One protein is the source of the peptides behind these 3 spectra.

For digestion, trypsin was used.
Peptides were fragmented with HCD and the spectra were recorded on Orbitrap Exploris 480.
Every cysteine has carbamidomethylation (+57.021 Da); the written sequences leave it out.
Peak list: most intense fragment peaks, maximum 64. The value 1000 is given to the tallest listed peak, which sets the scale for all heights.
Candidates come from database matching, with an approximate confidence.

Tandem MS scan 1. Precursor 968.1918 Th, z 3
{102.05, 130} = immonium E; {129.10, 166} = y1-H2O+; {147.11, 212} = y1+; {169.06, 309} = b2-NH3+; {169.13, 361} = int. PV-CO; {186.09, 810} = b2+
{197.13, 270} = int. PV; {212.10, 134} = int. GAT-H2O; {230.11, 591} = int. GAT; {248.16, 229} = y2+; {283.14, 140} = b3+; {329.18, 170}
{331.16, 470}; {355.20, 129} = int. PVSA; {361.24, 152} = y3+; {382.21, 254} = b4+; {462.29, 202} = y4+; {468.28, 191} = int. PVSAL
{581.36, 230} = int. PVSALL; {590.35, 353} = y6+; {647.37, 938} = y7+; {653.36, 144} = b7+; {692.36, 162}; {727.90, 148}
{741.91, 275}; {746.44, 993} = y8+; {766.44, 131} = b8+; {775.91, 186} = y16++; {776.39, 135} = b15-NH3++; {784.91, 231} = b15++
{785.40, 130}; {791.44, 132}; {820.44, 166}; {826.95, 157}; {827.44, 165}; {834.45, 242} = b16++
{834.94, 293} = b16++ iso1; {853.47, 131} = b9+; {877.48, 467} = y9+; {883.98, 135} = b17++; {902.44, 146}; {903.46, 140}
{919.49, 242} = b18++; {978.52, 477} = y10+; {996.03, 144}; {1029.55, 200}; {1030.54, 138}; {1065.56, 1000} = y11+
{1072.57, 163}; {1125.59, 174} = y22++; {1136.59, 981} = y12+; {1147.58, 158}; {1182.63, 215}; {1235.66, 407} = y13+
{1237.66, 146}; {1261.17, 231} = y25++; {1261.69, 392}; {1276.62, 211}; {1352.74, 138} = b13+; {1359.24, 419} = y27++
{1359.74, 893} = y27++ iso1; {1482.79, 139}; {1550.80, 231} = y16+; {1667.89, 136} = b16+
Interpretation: GQPVSALLSEEKLSEVVASTMVGGATLTK
Estimated confidence: 90%

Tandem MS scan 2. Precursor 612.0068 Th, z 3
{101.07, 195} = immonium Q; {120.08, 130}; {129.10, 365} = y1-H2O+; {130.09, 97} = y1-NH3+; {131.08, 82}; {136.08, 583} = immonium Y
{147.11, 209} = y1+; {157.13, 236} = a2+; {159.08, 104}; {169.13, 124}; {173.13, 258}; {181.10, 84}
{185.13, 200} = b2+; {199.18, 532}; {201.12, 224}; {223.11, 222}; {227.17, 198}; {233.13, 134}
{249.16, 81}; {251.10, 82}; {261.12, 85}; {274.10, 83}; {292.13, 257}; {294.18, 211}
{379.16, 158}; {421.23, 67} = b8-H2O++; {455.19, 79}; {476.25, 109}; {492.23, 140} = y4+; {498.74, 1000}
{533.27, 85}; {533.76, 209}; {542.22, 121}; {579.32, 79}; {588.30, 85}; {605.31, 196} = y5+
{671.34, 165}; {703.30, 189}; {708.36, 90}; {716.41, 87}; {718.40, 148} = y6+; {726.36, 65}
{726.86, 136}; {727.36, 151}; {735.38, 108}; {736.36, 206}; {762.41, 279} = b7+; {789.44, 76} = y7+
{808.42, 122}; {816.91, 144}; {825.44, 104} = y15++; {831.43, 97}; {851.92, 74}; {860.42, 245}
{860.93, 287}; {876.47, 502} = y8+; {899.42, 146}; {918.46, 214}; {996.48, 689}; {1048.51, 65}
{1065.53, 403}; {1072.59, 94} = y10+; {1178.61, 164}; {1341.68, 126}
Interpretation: LATYKGQPVSALLSEEK
Estimated confidence: 90%
Another precursor seems to contribute: ISYQYIFSDKNNNVK (3+, m/z 611.64): b2+ 201.12, y5+ 588.30, y6+ 716.41, y7+ 831.43, y8+ 918.46, y9+ 1065.53, y10+ 1178.61, y11+ 1341.68

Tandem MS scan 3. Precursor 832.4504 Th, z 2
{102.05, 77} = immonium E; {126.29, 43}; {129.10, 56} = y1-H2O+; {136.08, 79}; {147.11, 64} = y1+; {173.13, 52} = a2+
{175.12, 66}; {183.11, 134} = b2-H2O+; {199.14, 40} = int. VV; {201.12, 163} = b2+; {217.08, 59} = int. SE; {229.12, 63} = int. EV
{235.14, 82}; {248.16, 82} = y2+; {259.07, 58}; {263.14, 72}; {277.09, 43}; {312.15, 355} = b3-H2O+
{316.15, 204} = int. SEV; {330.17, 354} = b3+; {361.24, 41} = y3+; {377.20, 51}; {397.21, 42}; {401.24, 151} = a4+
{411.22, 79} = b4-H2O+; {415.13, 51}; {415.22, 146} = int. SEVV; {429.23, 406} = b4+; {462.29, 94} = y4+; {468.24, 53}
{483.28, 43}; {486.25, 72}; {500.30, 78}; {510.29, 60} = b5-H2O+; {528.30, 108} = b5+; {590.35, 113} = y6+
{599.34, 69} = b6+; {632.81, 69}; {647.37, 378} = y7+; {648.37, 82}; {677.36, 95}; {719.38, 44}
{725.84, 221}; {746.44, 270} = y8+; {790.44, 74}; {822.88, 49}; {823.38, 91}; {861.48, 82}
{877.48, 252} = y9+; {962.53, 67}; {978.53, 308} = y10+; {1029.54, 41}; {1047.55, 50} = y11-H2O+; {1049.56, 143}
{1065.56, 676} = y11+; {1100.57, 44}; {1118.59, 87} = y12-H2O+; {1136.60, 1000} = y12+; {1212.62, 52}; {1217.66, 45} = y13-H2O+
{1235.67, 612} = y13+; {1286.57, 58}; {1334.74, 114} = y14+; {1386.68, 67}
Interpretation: LSEVVASTMVGGATLTK
Estimated confidence: 99%
Another precursor seems to contribute: EM(ox)SSYSTALSSLTGGR (2+, m/z 831.88): y1+ 175.12, b2+ 277.09, y7+ 677.36, y8+ 790.44, y9+ 861.48, y10+ 962.53, y11+ 1049.56, y12+ 1212.62, y14+ 1386.68

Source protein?
Malate dehydrogenase (mdh, A0A412NWD7, Bacteroides intestinalis).

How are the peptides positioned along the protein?
LATYKGQPVSALLSEEK (187-203), GQPVSALLSEEKLSEVVASTMVGGATLTK (192-220), LSEVVASTMVGGATLTK (204-220).

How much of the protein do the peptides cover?
A total of 34 of 313 residues (11%).